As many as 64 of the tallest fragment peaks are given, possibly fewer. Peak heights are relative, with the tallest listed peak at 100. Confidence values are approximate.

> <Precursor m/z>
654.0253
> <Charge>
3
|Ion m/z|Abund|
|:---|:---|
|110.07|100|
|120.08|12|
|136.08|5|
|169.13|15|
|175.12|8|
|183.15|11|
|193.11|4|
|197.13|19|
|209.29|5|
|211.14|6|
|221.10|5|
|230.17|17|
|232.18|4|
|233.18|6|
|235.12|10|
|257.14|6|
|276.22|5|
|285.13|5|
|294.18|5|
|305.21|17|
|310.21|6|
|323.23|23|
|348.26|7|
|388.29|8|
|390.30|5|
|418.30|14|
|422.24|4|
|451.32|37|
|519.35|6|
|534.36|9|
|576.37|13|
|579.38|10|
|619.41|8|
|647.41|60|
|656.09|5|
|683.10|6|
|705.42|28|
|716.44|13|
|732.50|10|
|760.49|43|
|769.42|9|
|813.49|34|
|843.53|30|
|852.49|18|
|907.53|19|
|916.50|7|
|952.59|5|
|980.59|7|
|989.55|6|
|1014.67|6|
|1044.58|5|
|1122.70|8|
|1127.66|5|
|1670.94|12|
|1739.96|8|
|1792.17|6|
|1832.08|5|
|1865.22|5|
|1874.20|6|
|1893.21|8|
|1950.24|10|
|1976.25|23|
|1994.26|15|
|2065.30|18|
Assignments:
y1+: 451.32
y4+: 769.42
y5+: 916.50
b1+: 418.30
b2+: 519.35
b3+: 576.37
b4+: 647.41
b5+: 760.49
b6+: 907.53
b7+: 1044.58
y2-CH4SO+: 534.36
y4-CH4SO+: 705.42
y5-CH4SO+: 852.49
y6-CH4SO+: 989.55
b6-CH4SO+: 843.53
b7-CH4SO+: 980.59
b8-CH4SO+: 1127.66
a1+: 390.30
a4+: 619.41
a5+: 732.50
immonium H: 110.07
immonium F: 120.08
intact tag: 305.21
ID: (tmtpro)-LTGAIM(ox)HFGNM(ox)K(tmtpro) - 95%; or (tmtpro)-LTGAIM(ox)HYGNMK(tmtpro) - 5%
More than one sequence is compatible with the scan.
PTMs: a TMTpro tag on the N-terminus, oxidation on M6, oxidation on M11 and a TMTpro tag on K12; Calculated monoisotopic mass: 1959.0567 Da; Precursor error: -1.4 ppm; Backbone bonds with an ion: 9 of 11; Precursor neutral mass: 1959.054 Da; Order not fixed by the main ion series: G9-M11

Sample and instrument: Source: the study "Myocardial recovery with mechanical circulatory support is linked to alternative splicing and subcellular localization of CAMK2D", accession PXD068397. Source organism: Homo sapiens. Cleavage enzyme: trypsin. Mass spectrometer used: Q Exactive HF-X. Fragment m/z values are singly charged equivalents where a charge could be assigned, and as recorded otherwise.